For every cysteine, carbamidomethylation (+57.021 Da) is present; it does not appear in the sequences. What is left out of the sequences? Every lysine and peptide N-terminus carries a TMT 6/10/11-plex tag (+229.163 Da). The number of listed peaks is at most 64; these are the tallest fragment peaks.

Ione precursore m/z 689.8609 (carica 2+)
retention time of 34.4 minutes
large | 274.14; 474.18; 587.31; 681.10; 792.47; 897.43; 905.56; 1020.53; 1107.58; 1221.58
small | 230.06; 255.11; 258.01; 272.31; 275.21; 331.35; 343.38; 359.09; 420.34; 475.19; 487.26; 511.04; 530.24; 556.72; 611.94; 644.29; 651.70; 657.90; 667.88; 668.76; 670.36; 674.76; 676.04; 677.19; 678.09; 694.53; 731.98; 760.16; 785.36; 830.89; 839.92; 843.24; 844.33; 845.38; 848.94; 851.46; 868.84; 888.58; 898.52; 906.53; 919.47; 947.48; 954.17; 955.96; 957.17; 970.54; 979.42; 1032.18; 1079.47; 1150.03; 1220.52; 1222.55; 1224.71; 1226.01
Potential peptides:
- EDITYQQPR: secure, 99%
Calculated mass: 1377.7091 Da; Bond coverage: 6 of 8; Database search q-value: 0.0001; From protein: Alpha-ketoglutarate-dependent dioxygenase alkB homolog 3 (ALKBH3, Q96Q83); Stretches of unproven order: T4-Y5, P8-R9
Assignments:
m/z 255.11: y2-NH3
m/z 272.31: y2
m/z 331.35: a1
m/z 474.18: b2
m/z 475.19: b2+i
m/z 587.31: b3
m/z 670.36: b4-H2O
m/z 681.10: p-H2O^2
m/z 792.47: y6
m/z 851.46: b5
m/z 888.58: y7-NH3
m/z 905.56: y7
m/z 906.53: y7+i
m/z 979.42: b6
m/z 1020.53: y8
m/z 1107.58: b7

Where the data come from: Taxon: Homo sapiens. Sample details: fraction: 5. The digestion used trypsin. Mass spectrometer Orbitrap Fusion Lumos, fragmentation CID. The fragment scans are low resolution (about ±0.5 m/z).